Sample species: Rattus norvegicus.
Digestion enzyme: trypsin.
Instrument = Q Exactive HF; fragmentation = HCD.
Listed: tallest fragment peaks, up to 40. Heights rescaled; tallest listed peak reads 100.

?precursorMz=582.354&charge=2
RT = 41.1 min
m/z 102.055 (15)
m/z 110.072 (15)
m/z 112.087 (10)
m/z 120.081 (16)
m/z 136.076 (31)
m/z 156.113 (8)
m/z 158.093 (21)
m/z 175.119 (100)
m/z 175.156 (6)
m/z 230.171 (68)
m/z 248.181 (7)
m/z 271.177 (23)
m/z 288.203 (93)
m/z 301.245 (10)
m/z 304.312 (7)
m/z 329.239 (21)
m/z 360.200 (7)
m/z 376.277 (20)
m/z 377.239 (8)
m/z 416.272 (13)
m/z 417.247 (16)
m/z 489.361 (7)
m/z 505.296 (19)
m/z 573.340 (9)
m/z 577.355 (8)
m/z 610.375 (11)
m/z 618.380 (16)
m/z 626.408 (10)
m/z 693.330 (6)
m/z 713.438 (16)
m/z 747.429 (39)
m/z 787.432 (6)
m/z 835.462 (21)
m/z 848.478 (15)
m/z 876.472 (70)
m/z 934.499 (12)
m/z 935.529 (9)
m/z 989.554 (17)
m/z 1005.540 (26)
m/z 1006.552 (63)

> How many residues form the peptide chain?
It has 8 residues.

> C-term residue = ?
Arginine, R.

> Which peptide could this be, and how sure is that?
[+229.1629]-VSPISYLR (0.99)

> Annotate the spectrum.
112.087 = imm. R-NH3; 136.076 = imm. Y; 158.093 = y1-NH3; 175.119 = y1; 230.171 = intact tag; 271.177 = y2-NH3; 288.203 = y2; 301.245 = a1; 329.239 = b1; 416.272 = b2; 626.408 = b4; 713.438 = b5; 835.462 = y7

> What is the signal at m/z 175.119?
The annotation at m/z 175.119 is y1, which stands for the last residue (R), charge 1+.

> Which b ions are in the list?
b1, b2, b4 and b5.